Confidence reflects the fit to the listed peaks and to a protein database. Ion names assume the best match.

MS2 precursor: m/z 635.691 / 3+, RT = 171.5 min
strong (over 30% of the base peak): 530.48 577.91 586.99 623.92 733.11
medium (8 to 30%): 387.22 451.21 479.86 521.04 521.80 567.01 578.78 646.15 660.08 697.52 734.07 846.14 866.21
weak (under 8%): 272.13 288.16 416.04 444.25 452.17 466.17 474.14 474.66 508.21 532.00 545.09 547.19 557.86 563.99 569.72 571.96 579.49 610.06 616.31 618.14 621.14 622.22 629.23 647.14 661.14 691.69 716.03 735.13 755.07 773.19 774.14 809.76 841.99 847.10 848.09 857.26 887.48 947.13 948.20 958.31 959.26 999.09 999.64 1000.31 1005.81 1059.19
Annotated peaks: y3 +QLR = 416.04 | y5 +DD = 646.15 | y6 +S = 733.11 | y7 +L = 846.14 | y8 +T = 947.13 | y8^2 = 474.14 | y10^2 +NA = 567.01 | b2 +(+304.21)-IE = 547.19 | b3 +I = 660.08 | b4 +L = 773.19 | b4^2 = 387.22 | b6 +NA = 958.31 | b6^2 = 479.86 | b7^2 +T = 530.48 | b8^2 +L = 586.99 | b13^2 = 866.21 | b7-18^2 = 521.04 | b8-18^2 = 577.91 | y5 M+1 = 647.14 | b3 M+1 = 661.14 | y6 M+1 = 734.07 | b4 M+1 = 774.14 | y7 M+1 = 847.10 | b6 M+1 = 959.26
Suggested sequence: (+304.21)-IEILNATLSDDQLR (prob. 99%)
Share of listed intensity explained: 68%
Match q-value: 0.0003

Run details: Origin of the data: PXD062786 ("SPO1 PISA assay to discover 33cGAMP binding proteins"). The sample analysed here came from Bacillus phage SPO1. The study asks which proteins in Bacillus phage SPO1-infected cell lysate bind the bacterial immune signal 3′3′-cGAMP, as part of discovering the anti-CBASS protein Acb4. Lysates were incubated with buffer, 3′3′-cGAMP or 3′3′-cGG, heated across a temperature gradient, and the soluble proteins were compared by TMT-multiplexed proteome integral solubility alteration (PISA) proteomics. Conditions of this sample: material: phage-infected cell lysate; extract: soluble protein after heat treatment (PISA); multiplexed conditions: buffer control, 3′3′-cGAMP 200 µM, 3′3′-cGG 200 µM; heat gradient 48–58 °C. Proteolytic enzyme: trypsin. Note that the data were acquired on Orbitrap Eclipse with CID fragmentation. Fragments were measured at unit resolution, so match them within 0.5 m/z.